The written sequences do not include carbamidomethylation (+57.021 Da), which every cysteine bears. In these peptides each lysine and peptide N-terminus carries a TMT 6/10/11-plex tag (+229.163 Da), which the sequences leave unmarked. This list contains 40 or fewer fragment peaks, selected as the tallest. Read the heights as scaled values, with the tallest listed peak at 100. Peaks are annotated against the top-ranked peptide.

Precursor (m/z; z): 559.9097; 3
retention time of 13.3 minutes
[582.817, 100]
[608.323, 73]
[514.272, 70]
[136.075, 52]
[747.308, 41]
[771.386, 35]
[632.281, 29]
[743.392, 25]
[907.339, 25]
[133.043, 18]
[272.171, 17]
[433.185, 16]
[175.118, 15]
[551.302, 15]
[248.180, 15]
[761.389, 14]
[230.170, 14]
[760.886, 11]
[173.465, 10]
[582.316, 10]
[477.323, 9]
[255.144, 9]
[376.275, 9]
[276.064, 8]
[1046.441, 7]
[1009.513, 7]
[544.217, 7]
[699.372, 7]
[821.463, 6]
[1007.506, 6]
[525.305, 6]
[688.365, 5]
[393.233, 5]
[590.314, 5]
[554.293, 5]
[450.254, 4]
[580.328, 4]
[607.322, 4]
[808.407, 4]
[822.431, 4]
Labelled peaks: imm. C(cam) = 133.04 | imm. Y = 136.08 | y_1 = 175.12 | intact tag = 230.17 | y_2-NH3 = 255.14 | y_2 = 272.17 | internal-CD = 276.06 | b_1 = 393.23 | b_2 = 450.25 | y_4-NH3 = 544.22 | b_3 = 551.30 | a_4 = 580.33 | b_4-H2O = 590.31 | b_4 = 608.32 | y_5 = 632.28 | a_5 = 743.39 | y_6 = 747.31 | b_5 = 771.39 | y_7 = 907.34 | b_7 = 1046.44
First choice: YGTGYCDAQ[Deamidated]CPR
Confidence: very strong, 98%
Alternatives: none close
Calculated mass: 1676.7126 Da
Precursor error: -3.2 ppm
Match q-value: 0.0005

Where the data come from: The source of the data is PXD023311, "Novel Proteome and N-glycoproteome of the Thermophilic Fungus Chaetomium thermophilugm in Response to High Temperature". The sample is from Thermochaetoides thermophila. Recorded for this sample: strain: CGMCC 3.17990; material: mycelium; medium: CCM medium; time: 3 days growth; temperature: 30, 50 and 55 °C mixed in one TMT set; fraction: 6. The digesting enzyme was trypsin. Instrument and fragmentation method: Q Exactive Plus, HCD.